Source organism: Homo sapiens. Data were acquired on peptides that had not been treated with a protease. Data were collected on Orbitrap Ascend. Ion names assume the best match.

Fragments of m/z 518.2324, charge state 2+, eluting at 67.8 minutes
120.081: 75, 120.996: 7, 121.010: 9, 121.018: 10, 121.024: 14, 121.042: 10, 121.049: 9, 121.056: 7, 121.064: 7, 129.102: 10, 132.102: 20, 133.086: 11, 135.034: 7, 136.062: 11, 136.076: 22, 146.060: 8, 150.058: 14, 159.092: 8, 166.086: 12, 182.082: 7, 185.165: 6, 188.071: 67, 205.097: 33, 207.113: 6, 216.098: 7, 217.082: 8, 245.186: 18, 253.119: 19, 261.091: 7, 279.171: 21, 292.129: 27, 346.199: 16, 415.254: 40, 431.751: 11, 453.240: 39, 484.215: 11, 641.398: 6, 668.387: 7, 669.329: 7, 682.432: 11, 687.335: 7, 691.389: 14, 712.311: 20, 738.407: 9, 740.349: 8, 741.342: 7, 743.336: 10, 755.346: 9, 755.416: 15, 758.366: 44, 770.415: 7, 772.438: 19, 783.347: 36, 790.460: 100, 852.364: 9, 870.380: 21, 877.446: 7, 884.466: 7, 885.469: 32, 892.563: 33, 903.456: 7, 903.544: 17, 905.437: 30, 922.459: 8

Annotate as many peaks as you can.
imm. F = 120.081; y1 = 166.086; y2 = 253.119; b4 = 484.215; b6 = 712.311; b7 = 783.347; b8-H2O = 852.364; b8 = 870.380

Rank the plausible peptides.
RPDDPMASF
Match probability: 99%
Could also be: none in contention

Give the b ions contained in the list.
b4, b6, b7 and b8.

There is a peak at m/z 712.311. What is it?
That's b6 at m/z 712.311, in other words the first 6 residues (RPDDPM), charge 1+.

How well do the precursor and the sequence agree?
Using the theoretical m/z of 518.2318, one obtains an error of +1.1 ppm.

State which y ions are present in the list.
y1 and y2.